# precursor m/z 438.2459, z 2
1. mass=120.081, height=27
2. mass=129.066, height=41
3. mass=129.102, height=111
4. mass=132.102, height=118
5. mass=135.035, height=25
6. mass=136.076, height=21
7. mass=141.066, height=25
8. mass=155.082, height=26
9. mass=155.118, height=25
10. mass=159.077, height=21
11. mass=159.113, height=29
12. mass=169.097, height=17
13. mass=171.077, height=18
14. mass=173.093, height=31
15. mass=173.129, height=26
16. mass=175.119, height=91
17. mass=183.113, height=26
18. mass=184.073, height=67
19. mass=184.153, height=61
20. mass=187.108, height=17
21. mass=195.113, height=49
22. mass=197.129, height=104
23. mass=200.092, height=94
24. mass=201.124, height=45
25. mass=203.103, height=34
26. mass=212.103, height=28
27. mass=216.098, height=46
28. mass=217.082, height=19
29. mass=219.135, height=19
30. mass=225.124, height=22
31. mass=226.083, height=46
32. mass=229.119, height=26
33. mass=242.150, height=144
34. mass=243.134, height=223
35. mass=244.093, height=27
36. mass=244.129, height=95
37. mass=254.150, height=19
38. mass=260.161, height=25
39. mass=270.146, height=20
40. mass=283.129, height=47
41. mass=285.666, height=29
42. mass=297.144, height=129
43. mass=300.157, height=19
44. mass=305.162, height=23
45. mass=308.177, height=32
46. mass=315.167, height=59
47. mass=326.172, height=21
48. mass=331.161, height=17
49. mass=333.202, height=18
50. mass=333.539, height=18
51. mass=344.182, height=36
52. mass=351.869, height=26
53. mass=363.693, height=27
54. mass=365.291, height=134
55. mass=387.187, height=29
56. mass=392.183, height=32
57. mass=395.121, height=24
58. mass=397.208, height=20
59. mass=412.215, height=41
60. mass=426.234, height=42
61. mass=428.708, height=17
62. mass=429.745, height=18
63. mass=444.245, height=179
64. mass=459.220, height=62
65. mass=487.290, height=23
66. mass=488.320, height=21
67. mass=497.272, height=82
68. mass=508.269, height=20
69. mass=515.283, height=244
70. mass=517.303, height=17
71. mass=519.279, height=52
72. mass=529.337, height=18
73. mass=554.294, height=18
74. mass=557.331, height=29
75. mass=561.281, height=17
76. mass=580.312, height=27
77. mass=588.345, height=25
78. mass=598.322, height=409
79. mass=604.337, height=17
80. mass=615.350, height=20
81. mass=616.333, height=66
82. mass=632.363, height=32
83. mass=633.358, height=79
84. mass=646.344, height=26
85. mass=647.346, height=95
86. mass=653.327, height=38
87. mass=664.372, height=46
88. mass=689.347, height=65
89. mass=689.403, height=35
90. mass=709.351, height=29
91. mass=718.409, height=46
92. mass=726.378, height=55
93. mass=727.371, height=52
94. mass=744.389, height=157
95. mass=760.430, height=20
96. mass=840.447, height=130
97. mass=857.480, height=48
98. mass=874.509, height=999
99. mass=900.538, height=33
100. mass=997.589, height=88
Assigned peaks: y1 132.102 | y2-H2O 242.150 | y2-NH3 243.134 | b2 244.129 | y2 260.161 | b6-NH3++ 300.157 | y3-NH3 344.182 | b7-H2O++ 363.693 | DTVA internal 387.187 | b4-H2O 426.234 | b4 444.245 | a5 487.290 | b5-H2O 497.272 | b5 515.283 | b6-H2O 598.322 | b6 616.333 | y6 632.363 | b7-H2O 726.378 | b7 744.389
Top hit: KDTVATQL
Certainty: 0.98
Close rivals: n/a
Modified residues: none | Calculated monoisotopic mass: 874.4760 Da | Mass error: +1.4 ppm | Intensity explained: 32% | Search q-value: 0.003 | Organism: Homo sapiens | Observed mass: 874.477 Da | Stretches of unproven order: K1-D2, T3-V4

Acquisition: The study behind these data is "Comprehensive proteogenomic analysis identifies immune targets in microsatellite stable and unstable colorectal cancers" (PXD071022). Organism of origin: Homo sapiens. Conditions of this sample: material: primary tumor tissue (colon); clinical group: colorectal adenocarcinoma; extract: HLA class I peptides (W6/32 immunoprecipitation). No protease step here; the peptides were measured undigested. Run on Orbitrap Ascend.